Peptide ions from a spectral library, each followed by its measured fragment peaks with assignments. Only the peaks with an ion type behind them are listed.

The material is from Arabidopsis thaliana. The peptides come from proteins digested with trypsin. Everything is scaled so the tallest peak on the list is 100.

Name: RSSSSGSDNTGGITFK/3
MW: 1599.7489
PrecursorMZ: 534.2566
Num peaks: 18
147.112 12 y1
230.078 5 internal DN
249.122 14 internal TF
294.180 31 y2
331.170 9 b3
395.226 30 y3
418.203 9 b4
477.238 8 a5
505.234 45 b5
562.259 56 b6
622.353 100 y6
631.276 12 b7-H2O
649.286 29 b7
723.396 14 y7
764.314 78 b8
820.420 12 y8-NH3
878.355 42 b9
1076.409 9 b12-NH3
Match confidence: high